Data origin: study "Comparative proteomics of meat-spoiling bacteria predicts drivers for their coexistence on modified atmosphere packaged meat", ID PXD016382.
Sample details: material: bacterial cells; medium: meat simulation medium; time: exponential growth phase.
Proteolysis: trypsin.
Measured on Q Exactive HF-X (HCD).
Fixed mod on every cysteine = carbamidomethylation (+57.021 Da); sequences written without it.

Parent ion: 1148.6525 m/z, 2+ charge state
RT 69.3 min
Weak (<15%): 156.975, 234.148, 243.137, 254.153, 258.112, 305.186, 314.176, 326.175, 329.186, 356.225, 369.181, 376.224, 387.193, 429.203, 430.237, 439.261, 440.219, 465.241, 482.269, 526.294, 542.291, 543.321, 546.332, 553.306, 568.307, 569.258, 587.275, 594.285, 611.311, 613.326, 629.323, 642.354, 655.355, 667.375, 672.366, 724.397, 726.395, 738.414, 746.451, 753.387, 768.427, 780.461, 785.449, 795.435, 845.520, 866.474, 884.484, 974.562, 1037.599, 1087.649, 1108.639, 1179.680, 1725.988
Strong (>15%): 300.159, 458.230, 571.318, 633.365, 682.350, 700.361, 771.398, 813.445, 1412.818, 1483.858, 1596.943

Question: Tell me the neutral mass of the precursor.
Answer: 2295.290 Da, i.e. (m/z − 1.00728) × 2.

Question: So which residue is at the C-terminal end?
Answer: K (lysine).

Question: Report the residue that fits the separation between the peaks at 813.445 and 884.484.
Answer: Gap of 71.039 observed, consistent with residue mass 71.037 for alanine (A).

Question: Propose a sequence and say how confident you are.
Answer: ASLGEIEIAPEVIEVISGIAASK
Probability: 99%

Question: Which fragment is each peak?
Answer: y2 (234.148); internal EI (243.137); b3-H2O (254.153); internal LGE (300.159); y3 (305.186); internal EIA (314.176); internal PEV (326.175); b4 (329.186); internal IEI (356.225); y4 (376.224); internal SLGE (387.193); internal GEIE (429.203); a5 (430.237); internal PEVI (439.261); b5-H2O (440.219); b5 (458.230); a6 (543.321); y6 (546.332); b6-H2O (553.306); internal PEVIE (568.307); b6 (571.318); y7 (633.365); internal PEVIEV (667.375); a7 (672.366); b7-H2O (682.350); b7 (700.361); y8 (746.451); a8 (785.449); b8-H2O (795.435); b8 (813.445); y9 (845.520); b9-H2O (866.474); b9 (884.484); y10 (974.562); y11 (1087.649); y14 (1412.818); y15 (1483.858); y16 (1596.943); y17 (1725.988)